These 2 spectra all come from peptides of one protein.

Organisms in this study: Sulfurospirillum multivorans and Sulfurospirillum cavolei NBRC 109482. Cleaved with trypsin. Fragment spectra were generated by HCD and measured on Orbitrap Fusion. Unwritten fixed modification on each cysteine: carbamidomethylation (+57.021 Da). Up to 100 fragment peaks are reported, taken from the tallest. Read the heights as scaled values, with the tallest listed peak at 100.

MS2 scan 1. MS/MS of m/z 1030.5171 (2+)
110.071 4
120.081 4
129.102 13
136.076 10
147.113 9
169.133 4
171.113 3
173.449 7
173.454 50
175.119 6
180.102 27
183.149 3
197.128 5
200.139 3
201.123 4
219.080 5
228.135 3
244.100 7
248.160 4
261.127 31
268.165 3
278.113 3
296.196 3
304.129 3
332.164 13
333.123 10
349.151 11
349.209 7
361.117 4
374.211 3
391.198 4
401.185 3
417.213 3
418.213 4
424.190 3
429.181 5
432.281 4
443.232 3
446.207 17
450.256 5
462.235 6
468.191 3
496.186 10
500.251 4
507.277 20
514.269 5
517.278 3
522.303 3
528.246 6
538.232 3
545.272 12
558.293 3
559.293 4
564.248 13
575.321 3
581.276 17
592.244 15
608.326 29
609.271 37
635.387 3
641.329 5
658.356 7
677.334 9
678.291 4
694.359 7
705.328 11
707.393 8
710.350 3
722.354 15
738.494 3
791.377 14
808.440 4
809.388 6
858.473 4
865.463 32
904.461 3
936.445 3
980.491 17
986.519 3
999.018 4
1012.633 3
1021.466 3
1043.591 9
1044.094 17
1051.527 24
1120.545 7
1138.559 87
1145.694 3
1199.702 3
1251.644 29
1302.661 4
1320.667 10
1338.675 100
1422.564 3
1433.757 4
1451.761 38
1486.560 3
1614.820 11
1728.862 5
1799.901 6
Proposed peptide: LM[+15.9949]ANYISISADGTVTGTTTK (0.99)
Matched peaks: 147.113 is y1 +K; 248.160 is y2 +T; 349.209 is y3 +T; 450.256 is y4 +T; 507.277 is y5 +G; 608.326 is y6 +T; 707.393 is y7 +V; 808.440 is y8 +T; 865.463 is y9 +G; 980.491 is y10 +D; 1051.527 is y11 +A; 1138.559 is y12 +S; 1251.644 is y13 +I; 1338.675 is y14 +S; 1451.761 is y15 +I; 1614.820 is y16 +Y; 1728.862 is y17 +N; 1799.901 is y18 +A; 261.127 is b2 +LM[+15.9949]; 332.164 is b3 +A; 446.207 is b4 +N; 609.271 is b5 +Y; 722.354 is b6 +I; 809.388 is b7 +S; 129.102 is y1-H2O; 1120.545 is y12-H2O; 1320.667 is y14-H2O; 1433.757 is y15-H2O; 197.128 is b2-CH4SO; 268.165 is b3-CH4SO; 429.181 is b4-NH3; 545.272 is b5-CH4SO; 592.244 is b5-NH3; 658.356 is b6-CH4SO; 705.328 is b6-NH3; 791.377 is b7-H2O; 858.473 is b8-CH4SO; 904.461 is b8-H2O; 418.213 is a4; 581.276 is a5; 694.359 is a6; 201.123 is int(IS); 219.080 is int(M[+15.9949]A); 278.113 is int(NY); 333.123 is int(M[+15.9949]AN); 349.151 is int(ANY); 391.198 is int(NYI); 462.235 is int(ANYI); 496.186 is int(M[+15.9949]ANY); 136.076 is imm Y

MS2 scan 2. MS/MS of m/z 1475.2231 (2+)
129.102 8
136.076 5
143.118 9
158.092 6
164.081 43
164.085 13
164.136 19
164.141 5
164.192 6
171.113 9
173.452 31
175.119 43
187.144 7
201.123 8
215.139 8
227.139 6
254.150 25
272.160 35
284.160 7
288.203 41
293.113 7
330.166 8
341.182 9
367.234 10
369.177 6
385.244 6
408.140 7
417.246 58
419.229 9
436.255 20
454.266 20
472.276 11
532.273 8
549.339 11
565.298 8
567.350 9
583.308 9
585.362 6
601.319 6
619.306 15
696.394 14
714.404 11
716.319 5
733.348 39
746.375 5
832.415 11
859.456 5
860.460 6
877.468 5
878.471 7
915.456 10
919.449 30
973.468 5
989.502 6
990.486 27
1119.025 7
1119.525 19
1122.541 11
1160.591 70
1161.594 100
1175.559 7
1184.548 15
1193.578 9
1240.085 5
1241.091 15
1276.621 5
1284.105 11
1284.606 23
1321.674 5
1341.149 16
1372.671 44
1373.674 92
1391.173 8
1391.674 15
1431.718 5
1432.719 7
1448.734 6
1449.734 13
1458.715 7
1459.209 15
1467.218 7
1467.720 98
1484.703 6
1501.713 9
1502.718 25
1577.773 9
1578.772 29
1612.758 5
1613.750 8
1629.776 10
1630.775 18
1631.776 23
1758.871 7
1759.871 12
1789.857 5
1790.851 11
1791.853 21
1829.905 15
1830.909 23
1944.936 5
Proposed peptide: GLTLSLEYEDAKQEPDGLASVNSDELR (0.99)
Matched peaks: 175.119 is y1 +R; 288.203 is y2 +L; 417.246 is y3 +E; 532.273 is y4 +D; 619.306 is y5 +S; 733.348 is y6 +N; 832.415 is y7 +V; 919.449 is y8 +S; 990.486 is y9 +A; 1160.591 is y11 +GL; 1372.671 is y13 +PD; 1501.713 is y14 +E; 1629.776 is y15 +Q; 171.113 is b2 +GL; 272.160 is b3 +T; 385.244 is b4 +L; 472.276 is b5 +S; 585.362 is b6 +L; 714.404 is b7 +E; 877.468 is b8 +Y; 1448.734 is b13; 1577.773 is b14 +E; 1789.857 is b16 +PD; 158.092 is y1-NH3; 716.319 is y6-NH3; 973.468 is y9-NH3; 1612.758 is y15-NH3; 254.150 is b3-H2O; 367.234 is b4-H2O; 454.266 is b5-H2O; 567.350 is b6-H2O; 696.394 is b7-H2O; 859.456 is b8-H2O; 143.118 is a2; 330.166 is int(SLE); 408.140 is int(YED); 136.076 is imm Y; 1161.594 is y11 M+1; 1613.750 is y15-NH3 M+1; 1630.775 is y15 M+1; 1631.776 is y15 M+2

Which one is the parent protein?
Outer membrane porin (SMUL_0627, A0AA86ALN7, Sulfurospirillum multivorans).

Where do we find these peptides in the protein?
LMANYISISADGTVTGTTTK (367-386), GLTLSLEYEDAKQEPDGLASVNSDELR (409-435).

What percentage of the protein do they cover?
47 of 442 residues (11%).